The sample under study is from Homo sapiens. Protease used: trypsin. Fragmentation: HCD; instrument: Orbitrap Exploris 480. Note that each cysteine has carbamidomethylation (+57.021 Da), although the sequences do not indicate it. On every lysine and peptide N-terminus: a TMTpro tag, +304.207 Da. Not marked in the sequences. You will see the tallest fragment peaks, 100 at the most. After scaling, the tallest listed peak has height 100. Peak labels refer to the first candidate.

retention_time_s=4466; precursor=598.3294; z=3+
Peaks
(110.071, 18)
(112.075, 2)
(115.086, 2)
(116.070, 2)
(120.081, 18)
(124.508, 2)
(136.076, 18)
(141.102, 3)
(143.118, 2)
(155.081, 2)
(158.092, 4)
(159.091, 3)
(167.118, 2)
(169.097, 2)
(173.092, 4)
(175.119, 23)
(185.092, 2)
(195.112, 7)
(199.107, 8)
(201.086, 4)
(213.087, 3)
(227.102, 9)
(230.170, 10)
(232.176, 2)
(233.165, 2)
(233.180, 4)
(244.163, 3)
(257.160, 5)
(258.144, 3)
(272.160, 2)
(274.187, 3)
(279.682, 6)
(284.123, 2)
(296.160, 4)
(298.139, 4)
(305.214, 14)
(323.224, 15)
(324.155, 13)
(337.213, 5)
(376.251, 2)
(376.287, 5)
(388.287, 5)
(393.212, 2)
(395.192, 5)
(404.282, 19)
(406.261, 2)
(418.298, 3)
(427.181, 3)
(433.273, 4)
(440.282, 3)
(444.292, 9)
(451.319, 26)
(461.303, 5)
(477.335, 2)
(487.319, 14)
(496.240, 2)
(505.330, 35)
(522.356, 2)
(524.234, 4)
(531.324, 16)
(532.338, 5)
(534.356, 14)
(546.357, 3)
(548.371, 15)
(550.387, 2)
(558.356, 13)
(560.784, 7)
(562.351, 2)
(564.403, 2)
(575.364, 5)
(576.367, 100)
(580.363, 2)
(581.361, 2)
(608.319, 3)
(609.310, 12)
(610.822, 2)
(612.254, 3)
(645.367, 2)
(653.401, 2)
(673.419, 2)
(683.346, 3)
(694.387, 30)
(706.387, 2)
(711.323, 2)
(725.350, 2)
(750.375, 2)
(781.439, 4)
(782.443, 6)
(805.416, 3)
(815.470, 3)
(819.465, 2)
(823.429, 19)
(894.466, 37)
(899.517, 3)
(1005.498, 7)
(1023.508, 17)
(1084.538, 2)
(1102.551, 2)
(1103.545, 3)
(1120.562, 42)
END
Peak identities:
b3 576.367
y10 1120.562
y8 894.466
b2 505.330
y6 694.387
y1 175.119
b1 404.282
y7 823.429
Y immonium 136.076
y9 1023.508
y5 531.324
a3 548.371
b2-H2O 487.319
intact tag 305.214
internal-PPE 324.155
b3-H2O 558.356
y11 2+ 609.310
internal-PE 227.102
y4 444.292
internal-PE-CO 199.107
internal-PP 195.112
y9-H2O 1005.498
y10 2+ 560.784
a1 376.287
y2-NH3 257.160
internal-APPE 395.192
internal-EA 201.086
internal-PEA 298.139
internal-TA 173.092
y1-NH3 158.092
internal-PPEAE 524.234
b6 899.517
y2 274.187
y7-H2O 805.416
y10-H2O iso1 1103.545
internal-PEAE 427.181
internal-SGL 258.144
internal-AP-CO 141.102
b4 673.419
y10-H2O 1102.551
internal-TA-H2O 155.081
internal-PP-CO 167.118
a2 477.335
internal-AP 169.097
ID: VTAPPEAEYSGLVR
ID confidence: 99%
Mods: only the fixed ones
Formula: C74[13C]7H130N18[15N]2O25
Calculated monoisotopic mass: 1791.9692 Da
Precursor mass error: -1.6 ppm
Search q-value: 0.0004
Order not shown by the fragments: G11-L12